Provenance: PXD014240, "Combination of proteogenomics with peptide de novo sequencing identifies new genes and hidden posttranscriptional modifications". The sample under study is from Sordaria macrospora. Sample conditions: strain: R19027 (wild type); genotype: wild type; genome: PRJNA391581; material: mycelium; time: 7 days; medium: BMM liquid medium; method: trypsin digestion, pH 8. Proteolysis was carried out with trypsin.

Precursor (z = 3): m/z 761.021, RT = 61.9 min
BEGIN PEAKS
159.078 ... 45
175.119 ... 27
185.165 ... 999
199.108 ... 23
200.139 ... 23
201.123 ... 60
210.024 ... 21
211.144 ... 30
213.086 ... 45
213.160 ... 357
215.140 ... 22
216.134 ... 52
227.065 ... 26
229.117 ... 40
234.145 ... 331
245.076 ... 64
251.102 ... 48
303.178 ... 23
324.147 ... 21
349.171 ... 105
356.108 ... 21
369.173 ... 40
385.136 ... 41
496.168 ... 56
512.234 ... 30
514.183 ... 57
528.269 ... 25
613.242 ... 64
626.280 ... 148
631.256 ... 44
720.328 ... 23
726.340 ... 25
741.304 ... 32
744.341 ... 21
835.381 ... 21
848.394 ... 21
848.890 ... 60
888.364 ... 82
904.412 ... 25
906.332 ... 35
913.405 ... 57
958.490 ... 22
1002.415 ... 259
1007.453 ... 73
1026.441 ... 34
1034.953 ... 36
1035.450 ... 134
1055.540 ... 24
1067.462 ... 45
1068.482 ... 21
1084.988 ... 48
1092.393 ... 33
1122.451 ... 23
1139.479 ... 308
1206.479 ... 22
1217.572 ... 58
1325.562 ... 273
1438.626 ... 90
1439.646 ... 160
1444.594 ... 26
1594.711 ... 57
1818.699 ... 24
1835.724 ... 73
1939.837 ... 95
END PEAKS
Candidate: IVEDETGVLWHNFN(deam)NYDSK - 95%
Chemical formula: C102H145N25O35; Calculated monoisotopic mass: 2280.0335 Da; Protein: ubiquitinyl hydrolase 1 (SMACR_02643, A0A8S9A397); Observed mass: 2280.041 Da; Order not shown by the fragments: I1-V2, D4-E5, S18-K19
Interpreted peaks: a2 185.17 | internal VE-28 201.12 | b2 213.16 | y2-18 216.13 | internal ED-18 227.07 | internal VE 229.12 | y2 234.15 | internal ED 245.08 | internal WH 324.15 | y3 349.17 | y4 512.23 | y5 626.28 | b7-18 726.34 | y6 741.30 | b7 744.34 | y14^2 848.39 | y7 888.36 | y15-17^2 904.41 | y8 1002.42 | y17-17^2 1026.44 | y17^2 1034.95 | y9-17 1122.45 | y9 1139.48 | y10 1325.56 | y11 1438.63 | y13 1594.71 | y16 1939.84